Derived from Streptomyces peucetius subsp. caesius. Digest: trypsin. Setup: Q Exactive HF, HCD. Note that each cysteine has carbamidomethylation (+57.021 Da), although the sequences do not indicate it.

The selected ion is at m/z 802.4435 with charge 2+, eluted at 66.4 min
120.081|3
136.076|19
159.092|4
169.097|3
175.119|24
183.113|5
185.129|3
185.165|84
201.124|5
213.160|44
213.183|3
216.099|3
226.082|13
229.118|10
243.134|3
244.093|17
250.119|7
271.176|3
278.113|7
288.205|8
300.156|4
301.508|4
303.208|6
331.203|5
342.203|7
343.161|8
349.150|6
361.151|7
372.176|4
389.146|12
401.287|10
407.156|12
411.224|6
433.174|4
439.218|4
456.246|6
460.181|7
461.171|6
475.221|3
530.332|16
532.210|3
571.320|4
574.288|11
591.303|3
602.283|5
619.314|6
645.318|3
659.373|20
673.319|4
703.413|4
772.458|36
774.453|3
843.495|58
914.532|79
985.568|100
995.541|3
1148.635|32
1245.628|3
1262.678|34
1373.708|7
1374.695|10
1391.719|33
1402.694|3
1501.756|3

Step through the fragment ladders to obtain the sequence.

Precursor m/z 802.4435 at 2+ works out to 1602.872 Da neutral mass.

Reading from the C-terminal end, the y series starts at water plus a proton (19.018):
y1 175.119: +156.101 = R
y2 288.205: +113.086 = L/I
y3 401.287: +113.082 = L/I
y4 530.332: +129.045 = E
y5 659.373: +129.041 = E
y6 772.458: +113.085 = L/I
y7 843.495: +71.037 = A
y8 914.532: +71.037 = A
y9 985.568: +71.036 = A
y10 1148.635: +163.067 = Y
y11 1262.678: +114.043 = N
y12 1391.719: +129.041 = E
From the end of the y ladder to the whole peptide (MH+): 212.16 = perhaps L/I + V (order unknown)

Starting from a proton (1.007), the b series reads from the N-terminus:
b2 213.160: +212.153 = perhaps L/I + V (order unknown)
b3 342.203: +129.043 = E
b4 456.246: +114.043 = N
b5 619.314: +163.068 = Y

From these steps alone: <gap 212.153>ENYAAALEELLR. L stands for leucine or isoleucine, which have the same mass.

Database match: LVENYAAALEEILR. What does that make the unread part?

Gap 212.153 -> LV (212.152)
Whole peptide: calculated 1602.862 Da, measured 1602.872.

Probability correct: 99%
Labelled peaks: [(985.568, "y9"), (185.165, "a2"), (914.532, "y8"), (843.495, "y7"), (213.160, "b2"), (772.458, "y6"), (1262.678, "y11"), (1391.719, "y12"), (1148.635, "y10"), (175.119, "y1"), (659.373, "y5"), (136.076, "immonium Y"), (244.093, "int(EN)"), (530.332, "y4"), (226.082, "int(EN-H2O)"), (389.146, "int(ENY-H2O)"), (407.156, "int(ENY)"), (229.118, "int(VE)"), (401.287, "y3"), (1374.695, "y12-NH3"), (288.205, "y2"), (343.161, "int(VEN)"), (250.119, "int(NY-CO)"), (278.113, "int(NY)"), (342.203, "b3"), (1373.708, "y12-H2O"), (619.314, "b5"), (349.150, "int(NYA)"), (456.246, "b4"), (201.124, "int(VE-CO)"), (602.283, "b5-NH3"), (372.176, "int(LEE)"), (439.218, "b4-NH3"), (673.319, "b6-NH3"), (216.099, "int(EN-CO)"), (243.134, "int(LE)"), (185.129, "int(AL)"), (271.176, "y2-NH3")]